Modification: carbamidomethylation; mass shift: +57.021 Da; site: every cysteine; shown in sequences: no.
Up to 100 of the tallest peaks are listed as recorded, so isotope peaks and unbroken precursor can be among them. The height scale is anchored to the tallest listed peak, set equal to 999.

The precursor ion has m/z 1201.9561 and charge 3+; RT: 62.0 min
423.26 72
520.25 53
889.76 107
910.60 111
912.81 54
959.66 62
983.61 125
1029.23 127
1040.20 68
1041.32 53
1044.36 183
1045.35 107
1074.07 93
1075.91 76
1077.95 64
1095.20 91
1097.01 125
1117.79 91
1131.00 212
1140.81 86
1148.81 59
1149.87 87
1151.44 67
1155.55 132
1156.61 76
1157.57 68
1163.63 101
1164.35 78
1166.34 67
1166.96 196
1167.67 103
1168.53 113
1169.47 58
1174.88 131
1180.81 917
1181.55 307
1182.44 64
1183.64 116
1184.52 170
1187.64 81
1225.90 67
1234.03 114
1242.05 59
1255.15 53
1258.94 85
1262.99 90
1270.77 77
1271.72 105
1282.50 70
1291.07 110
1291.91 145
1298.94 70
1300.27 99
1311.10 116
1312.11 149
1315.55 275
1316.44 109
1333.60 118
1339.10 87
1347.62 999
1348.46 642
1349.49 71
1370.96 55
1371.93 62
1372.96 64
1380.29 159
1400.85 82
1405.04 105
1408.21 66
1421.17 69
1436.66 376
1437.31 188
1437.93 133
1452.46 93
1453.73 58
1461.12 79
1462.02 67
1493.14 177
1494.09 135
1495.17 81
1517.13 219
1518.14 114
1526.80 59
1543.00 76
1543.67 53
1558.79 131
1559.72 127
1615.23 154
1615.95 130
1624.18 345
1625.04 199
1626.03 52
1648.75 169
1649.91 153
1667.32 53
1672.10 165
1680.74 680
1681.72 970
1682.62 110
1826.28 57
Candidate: unidentified
Measured neutral mass: 3602.846 Da

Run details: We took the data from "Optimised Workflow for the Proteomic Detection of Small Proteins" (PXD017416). organism=Bacillus subtilis subsp. subtilis str. 168. Sample details: strain: 168 trp+; material: cells (intracellular proteins); extract: Lys-C digest; method: LTQ Orbitrap Elite, CID. Fragmentation: CID. Low-resolution MS/MS; allow 0.5 m/z on fragment masses.